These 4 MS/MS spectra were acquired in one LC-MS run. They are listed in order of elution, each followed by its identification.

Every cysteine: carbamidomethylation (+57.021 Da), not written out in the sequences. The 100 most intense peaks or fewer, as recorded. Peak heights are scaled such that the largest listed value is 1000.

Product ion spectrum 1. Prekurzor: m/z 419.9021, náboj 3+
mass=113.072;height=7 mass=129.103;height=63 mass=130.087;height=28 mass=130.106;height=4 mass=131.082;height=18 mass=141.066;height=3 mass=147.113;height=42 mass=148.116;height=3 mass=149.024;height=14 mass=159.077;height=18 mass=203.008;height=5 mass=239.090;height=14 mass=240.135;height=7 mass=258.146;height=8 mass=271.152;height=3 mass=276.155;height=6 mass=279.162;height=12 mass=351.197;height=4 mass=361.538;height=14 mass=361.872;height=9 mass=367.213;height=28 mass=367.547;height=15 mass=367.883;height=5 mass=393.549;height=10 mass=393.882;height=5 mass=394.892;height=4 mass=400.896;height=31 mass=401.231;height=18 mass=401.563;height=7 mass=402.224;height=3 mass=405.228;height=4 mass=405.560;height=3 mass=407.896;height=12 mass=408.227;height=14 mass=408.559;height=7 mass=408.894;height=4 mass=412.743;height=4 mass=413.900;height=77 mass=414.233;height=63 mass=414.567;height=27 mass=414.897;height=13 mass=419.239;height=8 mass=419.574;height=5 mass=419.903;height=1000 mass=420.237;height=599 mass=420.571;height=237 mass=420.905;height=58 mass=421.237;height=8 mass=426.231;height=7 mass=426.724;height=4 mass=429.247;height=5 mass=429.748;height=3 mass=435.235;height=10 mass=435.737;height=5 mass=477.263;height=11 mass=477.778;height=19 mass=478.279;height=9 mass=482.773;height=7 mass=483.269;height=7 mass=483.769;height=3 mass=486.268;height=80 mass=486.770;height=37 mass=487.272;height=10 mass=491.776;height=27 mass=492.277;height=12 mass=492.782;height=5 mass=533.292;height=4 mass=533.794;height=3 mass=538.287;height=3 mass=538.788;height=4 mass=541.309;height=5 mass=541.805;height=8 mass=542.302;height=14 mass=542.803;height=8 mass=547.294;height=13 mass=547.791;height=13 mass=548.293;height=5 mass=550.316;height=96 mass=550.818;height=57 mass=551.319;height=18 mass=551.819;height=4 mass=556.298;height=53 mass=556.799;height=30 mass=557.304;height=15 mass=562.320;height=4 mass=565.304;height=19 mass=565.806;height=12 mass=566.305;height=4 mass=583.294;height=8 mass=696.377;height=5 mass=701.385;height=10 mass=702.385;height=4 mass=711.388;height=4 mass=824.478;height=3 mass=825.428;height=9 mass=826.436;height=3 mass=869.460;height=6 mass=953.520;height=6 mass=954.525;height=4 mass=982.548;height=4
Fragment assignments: 147.113 y1 | 276.155 y2 | 701.385 y7 | 351.197 y7^2+ | 429.247 y8^2+ | 486.268 y9^2+ | 550.316 y10^2+ | 367.213 y10^3+ | 400.896 y11^3+ | 159.077 b2 | 279.162 b5^2+ | 711.388 b7 | 869.460 b9 | 435.235 b9^2+ | 982.548 b10 | 491.776 b10^2+ | 556.298 b11^2+ | 129.103 y1-H2O | 130.087 y1-NH3 | 258.146 y2-H2O | 953.520 y9-H2O | 477.263 y9-H2O^2+ | 541.309 y10-H2O^2+ | 541.805 y10-NH3^2+ | 141.066 b2-H2O | 426.231 b9-H2O^2+ | 426.724 b9-NH3^2+ | 482.773 b10-H2O^2+ | 547.294 b11-H2O^2+ | 131.082 a2 | 413.900 prec-H2O^3+ | 419.903 prec^3+ | 271.152 internal NR | 130.106 y1-H2O 13C | 148.116 y1 13C | 367.547 y10^3+ 13C | 367.883 y10^3+ 13C2 | 401.231 y11^3+ 13C | 401.563 y11^3+ 13C2 | 414.233 prec-H2O^3+ 13C | 414.567 prec-H2O^3+ 13C2 | 414.897 prec-H2O^3+ 13C3 | 420.237 prec^3+ 13C | 420.571 prec^3+ 13C2 | 420.905 prec^3+ 13C3 | 429.748 y8^2+ 13C | 435.737 b9^2+ 13C | 486.770 y9^2+ 13C | 487.272 y9^2+ 13C2 | 492.277 b10^2+ 13C | 492.782 b10^2+ 13C2 | 547.791 b11-H2O^2+ 13C | 548.293 b11-H2O^2+ 13C2 | 550.818 y10^2+ 13C | 551.319 y10^2+ 13C2 | 551.819 y10^2+ 13C3 | 556.799 b11^2+ 13C | 557.304 b11^2+ 13C2 | 702.385 y7 13C | 954.525 y9-H2O 13C
ID: GTKNRPGSALEK
Chance of being right: 99%

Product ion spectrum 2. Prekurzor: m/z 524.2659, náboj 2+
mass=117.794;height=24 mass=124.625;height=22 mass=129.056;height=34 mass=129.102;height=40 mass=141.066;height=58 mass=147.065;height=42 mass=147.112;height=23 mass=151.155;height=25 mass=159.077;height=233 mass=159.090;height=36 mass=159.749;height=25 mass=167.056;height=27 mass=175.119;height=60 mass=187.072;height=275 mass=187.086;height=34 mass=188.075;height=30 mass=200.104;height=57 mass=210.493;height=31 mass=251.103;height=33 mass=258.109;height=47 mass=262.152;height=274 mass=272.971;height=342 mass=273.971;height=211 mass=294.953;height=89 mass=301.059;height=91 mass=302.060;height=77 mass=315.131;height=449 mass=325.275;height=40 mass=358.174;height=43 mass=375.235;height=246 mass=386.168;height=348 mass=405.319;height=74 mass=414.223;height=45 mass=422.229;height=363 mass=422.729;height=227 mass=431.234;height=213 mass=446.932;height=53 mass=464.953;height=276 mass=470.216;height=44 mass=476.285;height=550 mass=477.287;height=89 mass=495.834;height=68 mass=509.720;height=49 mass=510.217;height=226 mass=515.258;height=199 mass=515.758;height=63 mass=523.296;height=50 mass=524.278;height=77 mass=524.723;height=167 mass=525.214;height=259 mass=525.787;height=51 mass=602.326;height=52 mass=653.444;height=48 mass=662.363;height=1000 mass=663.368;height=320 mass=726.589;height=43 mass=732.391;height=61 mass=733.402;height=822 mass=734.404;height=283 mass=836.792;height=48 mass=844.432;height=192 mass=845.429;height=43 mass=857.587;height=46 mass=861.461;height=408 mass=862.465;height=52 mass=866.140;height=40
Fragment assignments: 175.119 y1 | 262.152 y2 | 375.235 y3 | 476.285 y4 | 662.363 y5 | 733.402 y6 | 861.461 y7 | 431.234 y7^2+ | 187.072 b2 | 315.131 b3 | 386.168 b4 | 844.432 y7-NH3 | 422.229 y7-H2O^2+ | 159.077 a2 | 358.174 a4 | 515.258 prec-H2O^2+ | 200.104 internal QA | 258.109 internal EQ | 159.090 immonium W | 188.075 b2 13C | 422.729 y7-H2O^2+ 13C | 477.287 y4 13C | 515.758 prec-H2O^2+ 13C | 663.368 y5 13C | 734.404 y6 13C | 845.429 y7-NH3 13C | 862.465 y7 13C
ID: GEQAWTLSR
Chance of being right: 99%

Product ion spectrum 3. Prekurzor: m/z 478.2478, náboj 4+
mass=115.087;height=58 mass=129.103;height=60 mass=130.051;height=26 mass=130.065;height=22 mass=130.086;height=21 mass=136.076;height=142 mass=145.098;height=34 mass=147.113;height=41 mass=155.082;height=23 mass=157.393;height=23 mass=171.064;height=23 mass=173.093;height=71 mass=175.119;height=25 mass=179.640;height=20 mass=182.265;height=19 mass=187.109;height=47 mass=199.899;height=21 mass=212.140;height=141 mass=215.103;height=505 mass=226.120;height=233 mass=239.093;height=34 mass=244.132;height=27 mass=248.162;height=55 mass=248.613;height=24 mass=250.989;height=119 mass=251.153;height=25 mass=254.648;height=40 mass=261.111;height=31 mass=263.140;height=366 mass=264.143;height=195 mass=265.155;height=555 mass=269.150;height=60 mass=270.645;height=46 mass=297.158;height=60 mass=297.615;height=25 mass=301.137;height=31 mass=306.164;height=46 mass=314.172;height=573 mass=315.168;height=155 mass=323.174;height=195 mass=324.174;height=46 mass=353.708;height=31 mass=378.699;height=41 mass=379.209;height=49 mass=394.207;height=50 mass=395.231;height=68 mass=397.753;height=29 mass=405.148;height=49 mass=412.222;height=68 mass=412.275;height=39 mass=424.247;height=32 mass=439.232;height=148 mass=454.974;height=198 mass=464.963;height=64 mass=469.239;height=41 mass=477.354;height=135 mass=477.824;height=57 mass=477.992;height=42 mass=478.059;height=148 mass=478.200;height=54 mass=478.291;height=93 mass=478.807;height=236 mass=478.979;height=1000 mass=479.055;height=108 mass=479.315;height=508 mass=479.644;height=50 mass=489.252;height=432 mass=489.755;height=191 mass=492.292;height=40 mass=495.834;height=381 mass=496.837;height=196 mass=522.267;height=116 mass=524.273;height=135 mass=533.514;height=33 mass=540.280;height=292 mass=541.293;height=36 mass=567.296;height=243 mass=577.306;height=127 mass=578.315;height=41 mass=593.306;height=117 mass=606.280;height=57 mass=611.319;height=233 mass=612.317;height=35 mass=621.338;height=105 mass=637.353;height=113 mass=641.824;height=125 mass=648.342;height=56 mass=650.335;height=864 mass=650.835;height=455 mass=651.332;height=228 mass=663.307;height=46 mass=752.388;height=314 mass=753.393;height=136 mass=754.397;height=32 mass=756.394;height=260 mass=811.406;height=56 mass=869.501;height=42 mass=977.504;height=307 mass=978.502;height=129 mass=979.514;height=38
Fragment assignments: 147.113 y1 | 248.162 y2 | 395.231 y3 | 524.273 y4 | 637.353 y5 | 752.388 y6 | 977.504 y8 | 489.252 y8^2+ | 650.335 y11^2+ | 173.093 b2 | 244.132 b3 | 315.168 b4 | 412.222 b5 | 540.280 b7 | 611.319 b8 | 129.103 y1-H2O | 130.086 y1-NH3 | 641.824 y11-NH3^2+ | 155.082 b2-H2O | 226.120 b3-H2O | 297.158 b4-H2O | 394.207 b5-H2O | 522.267 b7-H2O | 593.306 b8-H2O | 145.098 a2 | 323.174 internal PPQ | 489.755 y8^2+ 13C | 612.317 b8 13C | 650.835 y11^2+ 13C | 651.332 y11^2+ 13C2 | 753.393 y6 13C | 754.397 y6 13C2 | 978.502 y8 13C
ID: ATAAPAGAPPQPQDLEFTK
Chance of being right: 99%

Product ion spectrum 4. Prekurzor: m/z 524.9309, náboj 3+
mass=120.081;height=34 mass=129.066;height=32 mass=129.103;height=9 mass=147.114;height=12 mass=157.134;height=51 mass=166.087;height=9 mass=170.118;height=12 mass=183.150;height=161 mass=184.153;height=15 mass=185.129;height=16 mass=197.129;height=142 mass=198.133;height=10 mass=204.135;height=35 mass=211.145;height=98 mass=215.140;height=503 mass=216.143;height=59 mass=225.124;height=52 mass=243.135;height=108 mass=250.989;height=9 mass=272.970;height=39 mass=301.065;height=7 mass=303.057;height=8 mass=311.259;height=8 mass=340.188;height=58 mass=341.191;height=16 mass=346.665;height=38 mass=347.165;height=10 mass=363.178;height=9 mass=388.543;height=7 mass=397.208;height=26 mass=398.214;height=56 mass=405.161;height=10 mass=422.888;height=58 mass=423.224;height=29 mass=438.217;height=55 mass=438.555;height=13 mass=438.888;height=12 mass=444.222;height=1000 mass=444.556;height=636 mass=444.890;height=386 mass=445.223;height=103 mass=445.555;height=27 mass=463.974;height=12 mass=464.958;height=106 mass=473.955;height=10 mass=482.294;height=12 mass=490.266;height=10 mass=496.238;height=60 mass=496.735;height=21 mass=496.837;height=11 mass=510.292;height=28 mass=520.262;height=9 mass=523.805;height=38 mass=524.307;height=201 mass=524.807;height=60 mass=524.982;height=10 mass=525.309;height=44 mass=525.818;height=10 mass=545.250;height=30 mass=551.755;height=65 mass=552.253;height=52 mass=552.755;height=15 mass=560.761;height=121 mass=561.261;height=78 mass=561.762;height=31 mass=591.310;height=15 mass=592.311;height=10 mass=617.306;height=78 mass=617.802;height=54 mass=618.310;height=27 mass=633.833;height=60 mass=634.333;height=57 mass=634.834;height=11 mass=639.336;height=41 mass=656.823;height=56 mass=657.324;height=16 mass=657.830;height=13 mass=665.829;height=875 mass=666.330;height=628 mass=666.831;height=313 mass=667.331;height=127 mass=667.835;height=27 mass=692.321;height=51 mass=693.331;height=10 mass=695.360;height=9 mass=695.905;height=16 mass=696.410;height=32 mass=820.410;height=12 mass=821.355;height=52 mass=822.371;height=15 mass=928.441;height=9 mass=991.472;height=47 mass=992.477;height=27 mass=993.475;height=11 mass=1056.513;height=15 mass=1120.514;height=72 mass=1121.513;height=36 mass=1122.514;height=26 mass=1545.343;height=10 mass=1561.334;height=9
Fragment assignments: 147.114 y1 | 204.135 y2 | 398.214 y4 | 545.250 y5 | 692.321 y6 | 346.665 y6^2+ | 991.472 y9 | 496.238 y9^2+ | 1120.514 y10 | 560.761 y10^2+ | 617.306 y11^2+ | 665.829 y12^2+ | 444.222 y12^3+ | 243.135 b2 | 340.188 b3 | 639.336 b6 | 129.103 y1-H2O | 1056.513 y10-CH4SO | 551.755 y10-H2O^2+ | 633.833 y12-CH4SO^2+ | 656.823 y12-H2O^2+ | 225.124 b2-H2O | 215.140 a2 | 183.150 internal IP-CO | 211.145 internal IP | 397.208 internal PIEG | 510.292 internal PIEGL | 120.081 immonium F | 184.153 internal IP-CO 13C | 216.143 a2 13C | 341.191 b3 13C | 347.165 y6^2+ 13C | 444.556 y12^3+ 13C | 444.890 y12^3+ 13C2 | 445.223 y12^3+ 13C3 | 496.735 y9^2+ 13C | 552.253 y10-H2O^2+ 13C | 552.755 y10-H2O^2+ 13C2 | 561.261 y10^2+ 13C | 561.762 y10^2+ 13C2 | 634.333 y12-CH4SO^2+ 13C | 634.834 y12-CH4SO^2+ 13C2 | 657.324 y12-H2O^2+ 13C | 657.830 y12-H2O^2+ 13C2 | 666.330 y12^2+ 13C | 666.831 y12^2+ 13C2 | 667.331 y12^2+ 13C3 | 992.477 y9 13C | 993.475 y9 13C2 | 1121.513 y10 13C | 1122.514 y10 13C2
ID: EIPIEGLEFM[Oxidation]GHGK
Chance of being right: 99%

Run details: Taxon: Homo sapiens. enzyme=trypsin. Frag. method: HCD.